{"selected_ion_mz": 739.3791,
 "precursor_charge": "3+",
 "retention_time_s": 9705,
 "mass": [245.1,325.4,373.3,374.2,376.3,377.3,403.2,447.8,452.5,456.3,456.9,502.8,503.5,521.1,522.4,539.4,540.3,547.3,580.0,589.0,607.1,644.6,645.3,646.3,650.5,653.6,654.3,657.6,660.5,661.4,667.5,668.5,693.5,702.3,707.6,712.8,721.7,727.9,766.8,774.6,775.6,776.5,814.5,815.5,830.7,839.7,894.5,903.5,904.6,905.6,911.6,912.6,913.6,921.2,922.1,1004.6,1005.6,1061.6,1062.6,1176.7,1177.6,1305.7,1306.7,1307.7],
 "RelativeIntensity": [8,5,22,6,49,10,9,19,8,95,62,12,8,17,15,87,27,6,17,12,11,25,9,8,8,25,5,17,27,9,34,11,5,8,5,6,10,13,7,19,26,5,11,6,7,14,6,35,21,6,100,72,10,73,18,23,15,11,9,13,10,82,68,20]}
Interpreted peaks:
376.3  y1
539.4  y2
667.5  y3
814.5  y4
911.6  y5
456.3  y5++
521.1  y6++
607.1  y8++
657.6  y9++
721.7  y10++
547.3  b3
660.5  b4
774.6  b5
903.5  b6
1004.6  b7
502.8  b7++
1061.6  b8
1176.7  b9
589.0  b9++
1305.7  b10
653.6  b10++
702.3  b11++
775.6  b12++
839.7  b13++
921.2  b14++
650.5  y3-NH3
894.5  y5-NH3
712.8  y10-H2O++
580.0  b9-H2O++
644.6  b10-H2O++
522.4  y2-NH3 or b8-H2O++
377.3  y1 isotope
540.3  y2 isotope
661.4  b4 isotope
668.5  y3 isotope
815.5  y4 isotope
904.6  b6 isotope
912.6  y5 isotope
1005.6  b7 isotope
1062.6  b8 isotope
1177.6  b9 isotope
1306.7  b10 isotope
Suggested sequence: (tmt)-TCLLNETGDEPFQYK(tmt)
Certainty: 99%
Alternatives: none in contention
Elemental formula: C93[13C]8H156N20[15N]2O31S | Calculated monoisotopic mass: 2215.1237 Da | Precursor error: -3.7 ppm | Matched intensity: 81% | Bonds covered: 12 of 14 | Order not fixed by the main ion series: T1-L3

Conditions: Derived from Mus musculus. The digestion used trypsin. Spectra were acquired by CID fragmentation; the instrument was Orbitrap Fusion Lumos. MS2 resolution: low (0.5 m/z tolerance).